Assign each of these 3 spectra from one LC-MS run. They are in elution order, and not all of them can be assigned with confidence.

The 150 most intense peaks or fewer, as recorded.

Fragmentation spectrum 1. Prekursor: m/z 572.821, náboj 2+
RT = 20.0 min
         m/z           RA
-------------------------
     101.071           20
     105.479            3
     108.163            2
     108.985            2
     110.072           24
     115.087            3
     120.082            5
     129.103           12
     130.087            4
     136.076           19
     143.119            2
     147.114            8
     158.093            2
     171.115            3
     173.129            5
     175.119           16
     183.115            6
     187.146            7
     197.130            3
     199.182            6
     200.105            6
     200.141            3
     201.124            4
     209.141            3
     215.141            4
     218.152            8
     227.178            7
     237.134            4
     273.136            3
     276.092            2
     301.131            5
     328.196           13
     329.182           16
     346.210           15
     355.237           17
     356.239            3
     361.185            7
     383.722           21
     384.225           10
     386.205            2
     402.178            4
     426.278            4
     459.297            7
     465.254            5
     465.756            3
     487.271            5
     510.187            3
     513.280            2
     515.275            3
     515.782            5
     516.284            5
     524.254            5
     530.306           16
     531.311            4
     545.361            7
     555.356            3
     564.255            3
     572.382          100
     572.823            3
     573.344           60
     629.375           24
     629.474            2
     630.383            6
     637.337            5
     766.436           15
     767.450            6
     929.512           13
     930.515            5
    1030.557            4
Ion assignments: nothing assigned
Candidate sequences: unknown

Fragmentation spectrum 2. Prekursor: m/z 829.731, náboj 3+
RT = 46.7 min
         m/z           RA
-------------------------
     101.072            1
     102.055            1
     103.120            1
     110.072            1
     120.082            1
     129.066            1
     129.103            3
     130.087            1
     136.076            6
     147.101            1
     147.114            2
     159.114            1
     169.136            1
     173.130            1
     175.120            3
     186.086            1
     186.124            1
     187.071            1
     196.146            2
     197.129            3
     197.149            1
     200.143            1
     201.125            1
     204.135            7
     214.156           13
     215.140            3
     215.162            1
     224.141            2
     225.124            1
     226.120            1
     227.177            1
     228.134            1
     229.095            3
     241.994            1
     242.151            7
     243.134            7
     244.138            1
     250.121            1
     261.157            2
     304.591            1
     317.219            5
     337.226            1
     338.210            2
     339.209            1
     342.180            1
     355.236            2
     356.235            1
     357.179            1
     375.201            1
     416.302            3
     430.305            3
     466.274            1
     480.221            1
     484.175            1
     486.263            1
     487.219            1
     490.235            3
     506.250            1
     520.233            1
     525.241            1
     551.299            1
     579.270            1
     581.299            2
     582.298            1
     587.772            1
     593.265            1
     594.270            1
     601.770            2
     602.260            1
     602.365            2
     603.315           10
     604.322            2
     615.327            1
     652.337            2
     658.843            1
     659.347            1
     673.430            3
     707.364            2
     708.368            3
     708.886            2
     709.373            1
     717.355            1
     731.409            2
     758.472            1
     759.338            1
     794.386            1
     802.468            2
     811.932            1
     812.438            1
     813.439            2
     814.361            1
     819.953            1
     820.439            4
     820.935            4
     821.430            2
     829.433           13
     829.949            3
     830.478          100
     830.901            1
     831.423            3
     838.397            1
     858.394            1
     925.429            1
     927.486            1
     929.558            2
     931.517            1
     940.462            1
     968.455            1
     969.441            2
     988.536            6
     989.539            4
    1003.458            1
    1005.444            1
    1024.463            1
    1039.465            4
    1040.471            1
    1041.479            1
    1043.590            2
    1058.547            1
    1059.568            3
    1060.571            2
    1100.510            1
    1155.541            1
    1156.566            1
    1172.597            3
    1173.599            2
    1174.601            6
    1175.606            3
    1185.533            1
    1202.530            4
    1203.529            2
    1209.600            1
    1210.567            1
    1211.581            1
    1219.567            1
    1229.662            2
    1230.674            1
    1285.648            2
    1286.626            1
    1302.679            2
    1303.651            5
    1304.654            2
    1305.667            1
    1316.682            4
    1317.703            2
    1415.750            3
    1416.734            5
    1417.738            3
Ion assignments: nothing assigned
Candidate sequences: no peptide assigned

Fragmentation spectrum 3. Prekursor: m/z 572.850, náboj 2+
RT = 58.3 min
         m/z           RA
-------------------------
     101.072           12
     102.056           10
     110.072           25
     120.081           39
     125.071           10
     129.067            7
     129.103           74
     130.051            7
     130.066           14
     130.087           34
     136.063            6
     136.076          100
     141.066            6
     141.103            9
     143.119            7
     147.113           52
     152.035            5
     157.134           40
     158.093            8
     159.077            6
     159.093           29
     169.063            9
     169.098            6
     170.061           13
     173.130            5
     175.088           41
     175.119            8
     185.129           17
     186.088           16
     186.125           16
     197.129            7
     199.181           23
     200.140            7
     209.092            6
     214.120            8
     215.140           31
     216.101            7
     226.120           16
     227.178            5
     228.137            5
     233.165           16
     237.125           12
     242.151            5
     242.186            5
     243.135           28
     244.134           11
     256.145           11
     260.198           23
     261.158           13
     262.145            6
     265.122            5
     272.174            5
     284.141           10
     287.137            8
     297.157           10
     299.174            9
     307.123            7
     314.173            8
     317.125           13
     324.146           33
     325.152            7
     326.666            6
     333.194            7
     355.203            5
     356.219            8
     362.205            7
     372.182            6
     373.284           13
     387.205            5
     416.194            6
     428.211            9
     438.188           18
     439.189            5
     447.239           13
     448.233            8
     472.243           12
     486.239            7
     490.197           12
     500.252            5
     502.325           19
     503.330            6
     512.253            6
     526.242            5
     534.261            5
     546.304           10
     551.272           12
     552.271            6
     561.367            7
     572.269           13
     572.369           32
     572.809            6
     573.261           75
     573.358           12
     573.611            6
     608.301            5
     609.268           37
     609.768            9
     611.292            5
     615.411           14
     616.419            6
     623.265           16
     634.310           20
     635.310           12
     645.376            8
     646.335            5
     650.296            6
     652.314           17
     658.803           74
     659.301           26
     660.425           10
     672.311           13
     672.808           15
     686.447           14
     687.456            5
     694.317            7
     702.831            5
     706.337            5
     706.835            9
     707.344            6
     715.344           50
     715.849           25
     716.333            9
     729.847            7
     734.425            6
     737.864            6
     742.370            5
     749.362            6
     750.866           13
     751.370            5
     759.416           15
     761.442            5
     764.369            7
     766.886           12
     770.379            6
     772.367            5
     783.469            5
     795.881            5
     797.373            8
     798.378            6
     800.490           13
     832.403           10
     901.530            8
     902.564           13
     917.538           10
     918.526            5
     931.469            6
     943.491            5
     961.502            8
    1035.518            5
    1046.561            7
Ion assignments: 147.11 y1; 260.20 y2; 373.28 y3; 561.37 y5; 660.43 y6; 902.56 y8; 243.14 b2; 372.18 b3; 129.10 y1-H2O; 130.09 y1-NH3; 242.19 y2-H2O; 215.14 a2; 102.06 imm E
Candidate sequences:
* LEEIVSTILK (high)

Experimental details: Sample: Saccharomyces cerevisiae. Sample conditions: material: mitochondria; genotype: wild type; method: Orbitrap Exploris 480, DDA positive mode. Digestion protease: trypsin. Precursor fragmentation: HCD.